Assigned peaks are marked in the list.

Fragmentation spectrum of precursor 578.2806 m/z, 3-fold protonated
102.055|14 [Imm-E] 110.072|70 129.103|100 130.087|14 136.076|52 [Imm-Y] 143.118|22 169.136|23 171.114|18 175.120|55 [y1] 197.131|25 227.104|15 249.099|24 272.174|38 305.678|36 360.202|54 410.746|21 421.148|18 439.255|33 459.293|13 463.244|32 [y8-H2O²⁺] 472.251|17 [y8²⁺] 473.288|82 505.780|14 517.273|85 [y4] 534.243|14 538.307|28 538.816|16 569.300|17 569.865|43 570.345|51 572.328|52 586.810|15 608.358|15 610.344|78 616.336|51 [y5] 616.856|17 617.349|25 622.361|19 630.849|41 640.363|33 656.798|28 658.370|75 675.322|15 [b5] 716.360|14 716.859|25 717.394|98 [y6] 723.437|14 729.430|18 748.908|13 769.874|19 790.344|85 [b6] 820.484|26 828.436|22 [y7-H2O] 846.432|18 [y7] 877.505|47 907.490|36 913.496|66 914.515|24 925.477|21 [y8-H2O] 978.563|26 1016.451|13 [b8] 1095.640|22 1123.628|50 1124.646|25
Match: KYGYYDPETVENVR (0.99)
Elemental formula: C78H113N19O26
Theoretical neutral mass: 1731.8104 Da
Explained intensity: 26%
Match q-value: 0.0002
Organism: Acididesulfobacillus acetoxydans
Neutral mass: 1731.820 Da
Apparently also in the isolation window: VRFAPSPTGPLHIGGAR, charge 3, m/z 578.33; its peaks: 360.202 -> y4 | 473.288 -> y5 | 610.344 -> y6 | 658.370 -> b6 | 820.484 -> y8 | 877.505 -> y9 | 913.496 -> b9 | 1123.628 -> b11

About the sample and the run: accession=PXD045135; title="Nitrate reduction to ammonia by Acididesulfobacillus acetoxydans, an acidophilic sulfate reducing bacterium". The origin of the sample is Acididesulfobacillus acetoxydans. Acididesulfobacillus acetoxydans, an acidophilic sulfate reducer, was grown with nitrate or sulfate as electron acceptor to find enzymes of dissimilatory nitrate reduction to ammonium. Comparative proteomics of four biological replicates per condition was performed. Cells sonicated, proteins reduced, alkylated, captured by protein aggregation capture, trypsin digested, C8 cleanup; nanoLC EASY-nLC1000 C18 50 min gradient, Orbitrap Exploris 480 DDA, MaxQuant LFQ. Sample details: strain: DSM 29876; material: cells; medium: anoxic basal medium with glycerol and yeast extract; time: mid-exponential phase; treatment: sulfate as electron acceptor (20 mM sulfate). Protein cleavage by trypsin. Measured on Orbitrap Exploris 480 (HCD).